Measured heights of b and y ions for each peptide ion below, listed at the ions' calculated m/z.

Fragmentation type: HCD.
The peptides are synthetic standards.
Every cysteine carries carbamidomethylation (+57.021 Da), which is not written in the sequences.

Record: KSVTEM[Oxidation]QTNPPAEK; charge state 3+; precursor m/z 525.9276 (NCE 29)
147.11 8 y1
216.13 1 b2
271.15 21 y5 2+
315.20 8 b3
346.67 6 b6 2+
378.70 3 y7 2+
410.70 2 b7 2+
416.25 6 b4
444.25 16 y4
461.22 11 b8 2+
541.30 100 y5
545.29 17 b5
655.34 35 y6
692.33 13 b6
756.39 14 y7
820.39 13 b7
884.45 3 y8
921.43 3 b8
1035.48 7 b9

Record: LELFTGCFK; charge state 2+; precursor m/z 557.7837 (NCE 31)
147.11 2 y1
243.13 100 b2
294.18 6 y2
356.22 13 b3
380.18 2 y6 2+
436.72 1 y7 2+
454.21 6 y3
511.23 22 y4
612.28 56 y5
759.35 67 y6
872.43 95 y7
1001.48 18 y8

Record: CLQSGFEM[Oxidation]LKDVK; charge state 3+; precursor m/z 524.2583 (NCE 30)
147.11 39 y1
246.18 100 y2
274.12 69 b2
361.21 9 y3
375.21 2 y6 2+
402.18 17 b3
439.74 2 y7 2+
489.21 3 b4
489.30 7 y4
541.78 18 y9 2+
585.30 59 y10 2+
602.39 8 y5
649.33 41 y11 2+
663.30 16 b11 2+
705.87 10 y12 2+
749.42 6 y6
878.47 6 y7
1082.56 6 y9
1169.59 5 y10

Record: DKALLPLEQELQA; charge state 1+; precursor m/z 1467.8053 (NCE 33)
218.11 3 y2
244.13 6 b2
315.17 8 b3
331.20 2 y3
428.25 27 b4
541.33 49 b5
588.30 5 y5
638.39 12 b6
717.34 3 y6
751.47 19 b7
880.51 29 b8
927.48 100 y8
1008.57 17 b9
1040.56 15 y9
1137.61 33 b10
1250.70 21 b11
1378.76 12 b12

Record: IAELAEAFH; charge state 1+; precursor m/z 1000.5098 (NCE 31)
156.08 100 y1
185.13 25 b2
303.15 75 y2
314.17 97 b3
374.18 70 y3
427.26 21 b4
498.29 31 b5
503.22 38 y4
574.26 37 y5
627.33 37 b6
687.35 20 y6
698.37 39 b7
816.39 11 y7
845.44 12 b8
887.43 5 y8

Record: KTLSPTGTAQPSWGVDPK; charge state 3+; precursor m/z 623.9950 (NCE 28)
147.11 4 y1
230.15 1 b2
244.17 67 y2
258.14 1 y5 2+
343.23 8 b3
359.19 5 y3
393.72 10 b8 2+
429.24 9 b9 2+
430.27 9 b4
443.23 26 y8 2+
458.26 1 y4
493.27 5 b10 2+
515.28 16 y5
541.80 4 b11 2+
628.37 6 b6
685.39 8 b7
701.36 15 y6
706.86 2 b14 2+
720.86 3 y14 2+
764.38 3 y15 2+
786.44 24 b8
788.39 13 y7
857.47 24 b9
885.45 100 y8
985.53 27 b10
1013.51 6 y9
1082.58 2 b11
1169.62 2 b12

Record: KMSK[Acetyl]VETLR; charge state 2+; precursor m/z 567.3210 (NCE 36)
175.12 16 y1
260.14 7 b2
288.20 3 y2
347.17 2 b3
389.25 12 y3
394.24 1 y6 2+
517.28 2 b4
518.29 15 y4
616.35 1 b5
617.36 23 y5
787.47 14 y6
874.50 100 y7
1005.54 68 y8

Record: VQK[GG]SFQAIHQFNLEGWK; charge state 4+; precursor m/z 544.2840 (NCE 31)
147.11 67 y1
228.13 82 b2
333.19 22 y2
352.69 11 b5 2+
390.21 83 y3
470.27 18 b3
519.26 84 y4
557.30 17 b4
577.31 11 b9 2+
579.79 79 y9 2+
632.34 49 y5
636.33 39 y10 2+
641.34 16 b10 2+
649.67 25 y15 3+
671.85 100 y11 2+
704.37 22 b5
714.87 23 b11 2+
735.88 24 y12 2+
746.38 37 y6
771.89 35 b12 2+
809.41 31 y13 2+
852.93 35 y14 2+
893.45 44 y7
1021.51 27 y8
1158.57 13 y9